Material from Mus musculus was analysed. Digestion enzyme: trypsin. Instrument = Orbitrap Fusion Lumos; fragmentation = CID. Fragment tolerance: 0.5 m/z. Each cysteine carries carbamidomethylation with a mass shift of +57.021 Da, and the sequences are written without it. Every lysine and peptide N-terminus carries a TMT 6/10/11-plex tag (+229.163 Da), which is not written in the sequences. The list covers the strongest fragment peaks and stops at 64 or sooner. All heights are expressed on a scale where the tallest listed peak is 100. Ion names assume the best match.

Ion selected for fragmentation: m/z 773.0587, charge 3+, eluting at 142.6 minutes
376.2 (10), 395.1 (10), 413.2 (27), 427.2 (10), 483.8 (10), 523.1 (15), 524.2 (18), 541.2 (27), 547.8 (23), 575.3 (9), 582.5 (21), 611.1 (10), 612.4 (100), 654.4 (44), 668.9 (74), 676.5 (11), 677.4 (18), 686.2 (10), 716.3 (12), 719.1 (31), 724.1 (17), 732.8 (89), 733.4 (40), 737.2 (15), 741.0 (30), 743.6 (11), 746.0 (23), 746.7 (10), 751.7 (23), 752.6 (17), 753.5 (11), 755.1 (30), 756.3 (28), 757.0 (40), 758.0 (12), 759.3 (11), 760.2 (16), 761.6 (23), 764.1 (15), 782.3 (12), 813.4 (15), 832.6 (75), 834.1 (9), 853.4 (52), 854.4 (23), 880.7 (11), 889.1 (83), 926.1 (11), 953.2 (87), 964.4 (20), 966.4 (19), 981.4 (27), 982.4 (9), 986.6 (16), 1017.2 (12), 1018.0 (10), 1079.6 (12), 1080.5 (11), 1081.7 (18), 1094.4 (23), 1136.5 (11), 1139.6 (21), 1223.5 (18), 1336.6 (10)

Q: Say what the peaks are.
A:
y3+ +EQH 413.2
y4+ +Q 541.2
y5+ +I 654.4
y6+ +Q 782.3
y8+ +QA 981.4
y11++ +QEL 676.5
b6+ 966.4
b6++ 483.8
b9+ +QEL 1336.6
b9++ 668.9
b12++ +QAQ 832.6
b13++ +I 889.1
b14++ +Q 953.2
b16++ +EQ 1081.7
y3-H2O+ 395.1
y4-H2O+ 523.1
y4-NH3+ 524.2
b11-H2O++ 759.3
b5++ or y7++ 427.2
y9++ or b7++ 547.8
y10++ or b8++ 612.4
y12++ or b10++ 732.8
y7+ or b5+ 853.4
y9+ or b7+ 1094.4
y10+ or b8+ 1223.5
y8+ iso1 982.4

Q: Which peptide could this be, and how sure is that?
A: LHDEEIQELQAQIQEQH 99%